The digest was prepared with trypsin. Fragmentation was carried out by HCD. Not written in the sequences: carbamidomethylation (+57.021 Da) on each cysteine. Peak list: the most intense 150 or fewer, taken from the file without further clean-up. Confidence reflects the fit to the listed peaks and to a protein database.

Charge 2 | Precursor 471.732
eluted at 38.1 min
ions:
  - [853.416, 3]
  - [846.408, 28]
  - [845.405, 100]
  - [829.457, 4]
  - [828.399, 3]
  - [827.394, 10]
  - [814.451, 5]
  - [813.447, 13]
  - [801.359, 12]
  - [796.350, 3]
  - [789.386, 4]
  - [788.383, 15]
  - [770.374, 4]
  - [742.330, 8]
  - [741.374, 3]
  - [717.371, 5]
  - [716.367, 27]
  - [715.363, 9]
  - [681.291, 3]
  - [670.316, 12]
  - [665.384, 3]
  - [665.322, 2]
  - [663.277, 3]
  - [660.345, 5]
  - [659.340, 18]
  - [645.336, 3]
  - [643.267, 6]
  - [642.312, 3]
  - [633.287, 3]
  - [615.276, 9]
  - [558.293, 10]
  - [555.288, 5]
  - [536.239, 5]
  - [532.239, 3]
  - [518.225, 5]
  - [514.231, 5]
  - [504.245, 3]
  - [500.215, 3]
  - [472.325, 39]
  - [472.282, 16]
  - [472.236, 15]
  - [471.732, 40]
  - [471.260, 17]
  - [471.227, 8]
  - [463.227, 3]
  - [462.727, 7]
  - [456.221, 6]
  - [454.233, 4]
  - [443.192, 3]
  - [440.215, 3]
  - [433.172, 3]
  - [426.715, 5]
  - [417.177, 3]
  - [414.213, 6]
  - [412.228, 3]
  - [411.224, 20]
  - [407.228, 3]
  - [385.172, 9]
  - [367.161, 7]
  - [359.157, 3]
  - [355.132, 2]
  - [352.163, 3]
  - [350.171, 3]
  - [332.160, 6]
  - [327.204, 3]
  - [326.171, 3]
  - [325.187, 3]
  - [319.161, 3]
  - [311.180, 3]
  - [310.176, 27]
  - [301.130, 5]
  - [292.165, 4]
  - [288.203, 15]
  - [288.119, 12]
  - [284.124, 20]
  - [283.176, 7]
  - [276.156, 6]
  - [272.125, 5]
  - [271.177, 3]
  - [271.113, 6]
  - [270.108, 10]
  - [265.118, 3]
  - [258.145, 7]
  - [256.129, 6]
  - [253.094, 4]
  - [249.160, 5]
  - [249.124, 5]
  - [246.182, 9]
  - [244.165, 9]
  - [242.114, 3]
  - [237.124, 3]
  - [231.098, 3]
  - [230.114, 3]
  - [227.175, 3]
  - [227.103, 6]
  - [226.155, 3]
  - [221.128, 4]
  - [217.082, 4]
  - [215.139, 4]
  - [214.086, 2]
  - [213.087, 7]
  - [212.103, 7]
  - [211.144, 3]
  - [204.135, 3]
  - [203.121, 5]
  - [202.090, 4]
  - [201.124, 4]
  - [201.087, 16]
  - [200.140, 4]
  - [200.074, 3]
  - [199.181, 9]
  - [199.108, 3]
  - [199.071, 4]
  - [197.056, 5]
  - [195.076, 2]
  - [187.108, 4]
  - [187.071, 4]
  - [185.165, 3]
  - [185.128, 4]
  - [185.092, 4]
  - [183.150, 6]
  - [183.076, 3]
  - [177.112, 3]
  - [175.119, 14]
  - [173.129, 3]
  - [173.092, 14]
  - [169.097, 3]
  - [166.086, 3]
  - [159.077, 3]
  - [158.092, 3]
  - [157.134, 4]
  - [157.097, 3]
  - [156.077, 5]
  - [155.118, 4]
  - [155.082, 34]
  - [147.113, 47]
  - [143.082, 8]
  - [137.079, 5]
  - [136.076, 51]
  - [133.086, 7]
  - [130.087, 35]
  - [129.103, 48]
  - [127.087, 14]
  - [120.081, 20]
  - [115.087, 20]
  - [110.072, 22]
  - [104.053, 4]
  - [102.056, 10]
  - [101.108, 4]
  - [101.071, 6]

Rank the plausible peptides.
PGETFTYK - 99%

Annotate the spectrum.
147.113: y1+, 310.176: y2+, 411.224: y3+, 558.293: y4+, 659.340: y5+, 788.383: y6+, 845.405: y7+, 155.082: b2+, 284.124: b3+, 385.172: b4+, 532.239: b5+, 633.287: b6+, 796.350: b7+, 129.103: y1-H2O+, 130.087: y1-NH3+, 292.165: y2-H2O+, 642.312: y5-NH3+, 770.374: y6-H2O+, 827.394: y7-H2O+, 367.161: b4-H2O+, 514.231: b5-H2O+, 615.276: b6-H2O+, 127.087: a2+, 256.129: a3+, 504.245: a5+, 462.727: precursor-H2O++, 471.732: precursor++, 159.077: int. GE-CO, 187.071: int. GE, 213.087: int. ET-H2O, 221.128: int. TF-CO, 231.098: int. ET, 237.124: int. TY-CO, 249.124: int. TF, 265.118: int. TY, 270.108: int. GET-H2O, 288.119: int. GET, 332.160: int. TFT-H2O, 350.171: int. TFT, 101.108: imm(K), 102.056: imm(E), 120.081: imm(F), 136.076: imm(Y), 137.079: imm(Y) iso1, 311.180: y2+ iso1, 412.228: y3+ iso1, 463.227: precursor-H2O++ iso1, 472.236: precursor++ iso1, 660.345: y5+ iso1, 789.386: y6+ iso1, 828.399: y7-H2O+ iso1, 846.408: y7+ iso1